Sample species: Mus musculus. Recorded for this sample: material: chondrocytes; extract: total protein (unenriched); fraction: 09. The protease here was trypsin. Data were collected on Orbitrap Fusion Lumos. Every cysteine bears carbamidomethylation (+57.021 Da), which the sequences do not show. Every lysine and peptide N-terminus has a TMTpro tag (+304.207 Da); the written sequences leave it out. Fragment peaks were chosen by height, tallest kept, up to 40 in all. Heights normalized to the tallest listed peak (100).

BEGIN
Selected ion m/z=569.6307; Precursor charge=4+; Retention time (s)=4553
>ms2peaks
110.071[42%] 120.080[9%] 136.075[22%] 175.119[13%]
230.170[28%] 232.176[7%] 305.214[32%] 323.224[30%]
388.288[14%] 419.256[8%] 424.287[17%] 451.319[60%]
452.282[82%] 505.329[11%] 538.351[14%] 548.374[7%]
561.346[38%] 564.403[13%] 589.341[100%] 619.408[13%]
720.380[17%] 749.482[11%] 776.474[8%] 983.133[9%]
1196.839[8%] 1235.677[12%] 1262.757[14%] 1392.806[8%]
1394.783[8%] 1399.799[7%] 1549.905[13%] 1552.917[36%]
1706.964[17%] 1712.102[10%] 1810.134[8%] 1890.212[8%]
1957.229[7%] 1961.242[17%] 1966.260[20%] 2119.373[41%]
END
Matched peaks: imm(F) 120.080 | cleaved tag 305.214 | y1 451.319 | y2 564.403 | y4 749.482 | b7 1712.102
Candidate: KKPLFGQLK (high, 90%)
Modifications: only the fixed ones
Chemical formula: C83[13C]28H187N17[15N]8O23
Calculated mass: 2274.4934 Da
Share of listed intensity explained: 16%
Bonds covered: 3 of 8
Protein's organism: Mus musculus
Measured neutral mass: 2274.494 Da
Order taken from the database: K1-F5, G6-Q7